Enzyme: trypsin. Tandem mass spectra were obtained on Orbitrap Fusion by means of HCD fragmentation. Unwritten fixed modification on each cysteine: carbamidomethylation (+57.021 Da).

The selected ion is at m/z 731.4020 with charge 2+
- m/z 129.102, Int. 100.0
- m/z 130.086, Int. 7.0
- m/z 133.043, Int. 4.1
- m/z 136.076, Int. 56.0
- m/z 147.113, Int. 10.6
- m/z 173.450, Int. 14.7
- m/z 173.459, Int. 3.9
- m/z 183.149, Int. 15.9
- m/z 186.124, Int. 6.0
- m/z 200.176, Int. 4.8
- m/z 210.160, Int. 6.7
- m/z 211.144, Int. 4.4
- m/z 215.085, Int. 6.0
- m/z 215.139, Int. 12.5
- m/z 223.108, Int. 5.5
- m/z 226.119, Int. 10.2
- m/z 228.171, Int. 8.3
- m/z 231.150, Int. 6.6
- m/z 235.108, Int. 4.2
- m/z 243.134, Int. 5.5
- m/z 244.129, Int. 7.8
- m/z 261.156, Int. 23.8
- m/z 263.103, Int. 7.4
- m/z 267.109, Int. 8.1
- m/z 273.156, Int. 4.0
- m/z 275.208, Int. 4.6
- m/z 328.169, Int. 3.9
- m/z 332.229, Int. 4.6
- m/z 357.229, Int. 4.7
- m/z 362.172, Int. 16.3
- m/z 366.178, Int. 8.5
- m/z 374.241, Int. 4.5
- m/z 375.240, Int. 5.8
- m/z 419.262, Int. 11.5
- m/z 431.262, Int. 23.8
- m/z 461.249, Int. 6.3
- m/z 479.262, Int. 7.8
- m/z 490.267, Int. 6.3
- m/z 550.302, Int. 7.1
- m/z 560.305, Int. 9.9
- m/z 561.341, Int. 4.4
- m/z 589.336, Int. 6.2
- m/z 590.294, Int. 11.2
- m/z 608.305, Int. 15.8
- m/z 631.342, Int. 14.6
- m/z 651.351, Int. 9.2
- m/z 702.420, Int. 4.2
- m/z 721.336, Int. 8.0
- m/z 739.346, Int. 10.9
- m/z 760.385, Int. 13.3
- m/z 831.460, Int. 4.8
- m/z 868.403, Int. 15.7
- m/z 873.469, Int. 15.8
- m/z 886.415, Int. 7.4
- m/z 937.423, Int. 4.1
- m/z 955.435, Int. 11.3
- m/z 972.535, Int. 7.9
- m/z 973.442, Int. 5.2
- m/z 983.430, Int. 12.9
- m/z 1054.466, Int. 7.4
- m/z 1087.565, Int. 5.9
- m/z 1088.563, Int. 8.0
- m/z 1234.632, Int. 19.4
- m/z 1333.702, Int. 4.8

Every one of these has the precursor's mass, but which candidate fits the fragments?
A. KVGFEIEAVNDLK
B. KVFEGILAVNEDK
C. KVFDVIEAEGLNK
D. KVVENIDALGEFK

C, sequence KVFDVIEAEGLNK. Matching the b and y ions to the spectrum gives 5 for A, 6 for B, 19 for C and 4 for D.

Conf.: 99%
Explained peaks: 129.102 = y1-H2O; 130.086 = y1-NH3; 147.113 = y1; 200.176 = a2; 210.160 = b2-H2O; 211.144 = b2-NH3; 228.171 = b2; 244.129 = y2-NH3; 261.156 = y2; 357.229 = b3-H2O; 362.172 = int. VFD; 374.241 = y3; 375.240 = b3; 431.262 = y4; 490.267 = b4; 560.305 = y5; 561.341 = a5; 589.336 = b5; 631.342 = y6; 702.420 = b6; 760.385 = y7; 831.460 = b7; 873.469 = y8; 972.535 = y9; 1087.565 = y10; 1088.563 = b10; 1234.632 = y11; 1333.702 = y12
Probably mixed in: EIVHEMFSYADGCTMSGKK, charge 3, m/z 730.66; its peaks: 243.134 = b2; 275.208 = y2; 332.229 = y3; 419.262 = y4; 479.262 = b4; 550.302 = y5; 608.305 = b5; 651.351 = y6; 739.346 = b6; 868.403 = y8; 886.415 = b7; 973.442 = b8; 983.430 = y9; 1054.466 = y10